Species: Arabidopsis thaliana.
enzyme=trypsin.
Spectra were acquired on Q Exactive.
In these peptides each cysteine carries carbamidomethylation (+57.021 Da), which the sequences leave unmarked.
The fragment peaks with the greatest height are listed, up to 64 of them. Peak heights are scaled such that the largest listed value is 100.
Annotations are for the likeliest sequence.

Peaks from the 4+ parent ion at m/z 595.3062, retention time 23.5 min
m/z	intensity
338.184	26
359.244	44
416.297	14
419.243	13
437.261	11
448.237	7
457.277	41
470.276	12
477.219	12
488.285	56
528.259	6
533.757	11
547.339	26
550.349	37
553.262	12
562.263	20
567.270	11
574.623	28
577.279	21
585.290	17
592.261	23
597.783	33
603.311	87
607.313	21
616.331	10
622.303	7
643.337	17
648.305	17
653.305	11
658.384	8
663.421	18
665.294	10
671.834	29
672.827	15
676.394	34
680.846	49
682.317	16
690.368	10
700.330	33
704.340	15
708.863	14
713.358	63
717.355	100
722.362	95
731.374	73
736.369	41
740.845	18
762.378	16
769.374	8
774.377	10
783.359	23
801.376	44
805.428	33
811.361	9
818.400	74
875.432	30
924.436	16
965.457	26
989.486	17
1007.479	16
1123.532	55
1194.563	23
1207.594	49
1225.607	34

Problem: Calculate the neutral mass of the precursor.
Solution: The m/z less the proton mass (1.00728), all multiplied by 4, is 2377.196 Da.

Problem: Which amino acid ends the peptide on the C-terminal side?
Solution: The residue is arginine (R).

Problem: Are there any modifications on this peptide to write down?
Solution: None.

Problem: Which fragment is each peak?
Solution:
m/z 359.24: y3+
m/z 488.29: y4+
m/z 603.31: y5+
m/z 717.36: y6+
m/z 818.40: y7+
m/z 700.33: y12++
m/z 338.18: b3+
m/z 663.42: b6+
m/z 616.33: b11++
m/z 680.85: b12++
m/z 731.37: b13++
m/z 470.28: y4-H2O+
m/z 801.38: y7-NH3+
m/z 419.24: b4-H2O+
m/z 722.36: b13-H2O++

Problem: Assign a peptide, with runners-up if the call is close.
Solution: VHTVLISTQHDETVTNDEIAR [99%]

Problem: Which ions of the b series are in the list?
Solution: b3, b6, b11, b12 and b13.

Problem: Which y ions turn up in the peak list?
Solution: y3, y4, y5, y6, y7 and y12.

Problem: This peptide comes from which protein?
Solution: S-adenosylmethionine synthase 1 (SAM1, P23686), residues 188 to 208; it is shared, with other genes numbering 4.